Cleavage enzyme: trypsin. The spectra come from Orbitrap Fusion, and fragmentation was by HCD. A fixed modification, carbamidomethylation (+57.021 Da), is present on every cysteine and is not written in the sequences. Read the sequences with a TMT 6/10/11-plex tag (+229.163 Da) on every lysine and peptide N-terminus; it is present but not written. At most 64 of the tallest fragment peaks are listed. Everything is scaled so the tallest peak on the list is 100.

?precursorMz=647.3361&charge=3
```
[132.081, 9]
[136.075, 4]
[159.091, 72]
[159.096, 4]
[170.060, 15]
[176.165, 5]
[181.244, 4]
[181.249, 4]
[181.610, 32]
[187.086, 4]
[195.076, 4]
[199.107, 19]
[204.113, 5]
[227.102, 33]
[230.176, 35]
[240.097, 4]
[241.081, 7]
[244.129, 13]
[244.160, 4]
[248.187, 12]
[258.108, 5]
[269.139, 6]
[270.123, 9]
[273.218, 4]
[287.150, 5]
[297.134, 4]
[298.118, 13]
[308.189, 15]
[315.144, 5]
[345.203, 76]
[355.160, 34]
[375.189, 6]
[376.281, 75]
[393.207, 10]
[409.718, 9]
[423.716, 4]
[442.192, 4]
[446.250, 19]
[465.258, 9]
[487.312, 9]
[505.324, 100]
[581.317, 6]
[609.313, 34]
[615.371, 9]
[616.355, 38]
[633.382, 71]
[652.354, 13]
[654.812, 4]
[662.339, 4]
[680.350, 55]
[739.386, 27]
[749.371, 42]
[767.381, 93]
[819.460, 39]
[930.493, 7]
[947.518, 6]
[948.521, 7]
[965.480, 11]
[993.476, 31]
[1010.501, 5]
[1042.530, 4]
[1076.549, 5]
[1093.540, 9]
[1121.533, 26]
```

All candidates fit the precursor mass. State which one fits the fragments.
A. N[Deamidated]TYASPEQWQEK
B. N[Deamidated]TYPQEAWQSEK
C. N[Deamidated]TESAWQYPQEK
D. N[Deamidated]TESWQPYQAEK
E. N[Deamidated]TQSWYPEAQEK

N[Deamidated]TYASPEQWQEK, labeled A. Matching the b and y ions to the spectrum gives 13 for A, 5 for B, 5 for C, 4 for D and 6 for E.

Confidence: 99%
Fragment ions:
136.075 imm Y
159.091 imm W
199.107 internal-PE-CO
227.102 internal-PE
240.097 internal-EQ-H2O
244.160 y2-H2O^2
258.108 internal-EQ
308.189 y3-H2O^2
345.203 b1
355.160 internal-PEQ
376.281 y1
446.250 b2
465.258 y5-H2O^2
487.312 y2-H2O
505.324 y2
581.317 a3
609.313 b3
615.371 y3-H2O
616.355 y3-NH3
633.382 y3
652.354 a4
662.339 b4-H2O
680.350 b4
739.386 a5
749.371 b5-H2O
767.381 b5
819.460 y4
930.493 y5-NH3
947.518 y5
948.521 y5 M+1
965.480 a7
993.476 b7
1076.549 y6
1093.540 a8
1121.533 b8